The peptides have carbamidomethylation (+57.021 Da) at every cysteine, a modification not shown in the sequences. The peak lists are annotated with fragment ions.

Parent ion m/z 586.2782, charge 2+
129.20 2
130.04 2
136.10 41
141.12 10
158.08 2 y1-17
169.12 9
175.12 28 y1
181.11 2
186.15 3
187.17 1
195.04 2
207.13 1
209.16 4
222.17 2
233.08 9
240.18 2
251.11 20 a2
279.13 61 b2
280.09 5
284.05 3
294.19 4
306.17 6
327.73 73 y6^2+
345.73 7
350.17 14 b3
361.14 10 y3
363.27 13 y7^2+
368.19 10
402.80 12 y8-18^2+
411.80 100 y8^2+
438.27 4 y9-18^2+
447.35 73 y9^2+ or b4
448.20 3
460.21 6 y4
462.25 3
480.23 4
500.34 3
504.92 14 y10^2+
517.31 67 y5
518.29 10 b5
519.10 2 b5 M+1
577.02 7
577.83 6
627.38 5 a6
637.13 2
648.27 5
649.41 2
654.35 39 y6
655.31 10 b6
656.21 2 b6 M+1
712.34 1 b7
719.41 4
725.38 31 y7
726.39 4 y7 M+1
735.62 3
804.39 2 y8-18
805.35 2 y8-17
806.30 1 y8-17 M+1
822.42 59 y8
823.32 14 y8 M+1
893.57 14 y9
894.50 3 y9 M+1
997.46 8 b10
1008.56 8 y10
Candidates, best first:
  YDAPAHGVADR | 0.99
Formula: C50H74N16O17; Matched intensity: 81%; Source protein: Phosphoribosylglycinamide formyltransferase 2 Purt (purT, I7F6L3); Residues: 128-138; Protein's organism: Mycolicibacterium smegmatis; Observed mass: 1170.542 Da

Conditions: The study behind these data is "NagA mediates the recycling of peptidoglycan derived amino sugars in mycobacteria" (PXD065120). In terms of species, the sample is from Mycolicibacterium smegmatis. Enzymatic digestion was performed using trypsin. The experiment used Orbitrap Fusion as its mass spectrometer. Expect fragment mass errors of up to 0.5 m/z.